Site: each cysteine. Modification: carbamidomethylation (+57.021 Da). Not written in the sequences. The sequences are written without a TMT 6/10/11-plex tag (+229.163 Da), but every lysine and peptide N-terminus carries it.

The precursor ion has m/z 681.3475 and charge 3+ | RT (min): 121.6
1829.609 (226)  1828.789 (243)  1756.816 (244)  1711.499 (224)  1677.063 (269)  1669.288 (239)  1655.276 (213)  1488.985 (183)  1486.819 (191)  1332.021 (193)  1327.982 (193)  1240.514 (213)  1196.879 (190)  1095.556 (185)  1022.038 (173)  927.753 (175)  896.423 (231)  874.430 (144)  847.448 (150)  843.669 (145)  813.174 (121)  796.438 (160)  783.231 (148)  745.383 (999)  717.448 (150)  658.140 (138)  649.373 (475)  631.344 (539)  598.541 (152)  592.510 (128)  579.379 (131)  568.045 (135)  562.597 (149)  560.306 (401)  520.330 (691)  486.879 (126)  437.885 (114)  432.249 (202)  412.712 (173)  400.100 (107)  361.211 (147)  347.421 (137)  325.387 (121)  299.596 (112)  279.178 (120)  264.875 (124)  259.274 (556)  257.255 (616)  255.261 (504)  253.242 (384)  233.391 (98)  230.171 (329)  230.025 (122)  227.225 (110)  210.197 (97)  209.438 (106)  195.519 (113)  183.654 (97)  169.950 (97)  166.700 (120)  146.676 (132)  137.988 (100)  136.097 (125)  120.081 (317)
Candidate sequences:
- MAQANLDGTDFEGSK (confidence 99%)
Modifications: only the fixed ones
Molecular formula: C81[13C]8H142N20[15N]2O30S
Calculated monoisotopic mass: 2041.0192 Da
Precursor error: +0.7 ppm
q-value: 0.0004
From protein: RNA-binding protein 4 (MGAL_10B054948, A0A8B6F942)
Organism: Mytilus galloprovincialis
Stretches of unproven order: L6-D10, G13-K15
Explained peaks:
1829.609 (226)(?)  1828.789 (243)(?)  1756.816 (244)(?)  1711.499 (224)(?)  1677.063 (269)(?)  1669.288 (239)(?)  1655.276 (213)(?)  1488.985 (183)(?)  1486.819 (191)(?)  1332.021 (193)(?)  1327.982 (193)(?)  1240.514 (213)(?)  1196.879 (190)(?)  1095.556 (185)(?)  1022.038 (173)(?)  927.753 (175)(?)  896.423 (231)(?)  874.430 (144)(?)  847.448 (150)(?)  843.669 (145)(?)  813.174 (121)(?)  796.438 (160)(y5)  783.231 (148)(?)  745.383 (999)(b5)  717.448 (150)(?)  658.140 (138)(?)  649.373 (475)(y4)  631.344 (539)(b4)  598.541 (152)(?)  592.510 (128)(?)  579.379 (131)(?)  568.045 (135)(?)  562.597 (149)(?)  560.306 (401)(b3)  520.330 (691)(y3)  486.879 (126)(?)  437.885 (114)(?)  432.249 (202)(b2)  412.712 (173)(?)  400.100 (107)(?)  361.211 (147)(b1)  347.421 (137)(?)  325.387 (121)(?)  299.596 (112)(?)  279.178 (120)(?)  264.875 (124)(?)  259.274 (556)(?)  257.255 (616)(?)  255.261 (504)(?)  253.242 (384)(?)  233.391 (98)(?)  230.171 (329)(whole tag)  230.025 (122)(?)  227.225 (110)(?)  210.197 (97)(?)  209.438 (106)(?)  195.519 (113)(?)  183.654 (97)(?)  169.950 (97)(?)  166.700 (120)(?)  146.676 (132)(?)  137.988 (100)(?)  136.097 (125)(?)  120.081 (317)(Imm-F)

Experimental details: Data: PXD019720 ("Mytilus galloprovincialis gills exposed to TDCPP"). The sample comes from Mytilus galloprovincialis. Conditions of this sample: run type: fraction series; material: gills; mixed conditions: control, solvent control (acetone) and TDCPP 10 µg/L at 7 and 28 days; extract: high pH reversed-phase peptide fraction; fraction: fraction 3. Protease used: trypsin. The instrument used was LTQ Orbitrap Elite.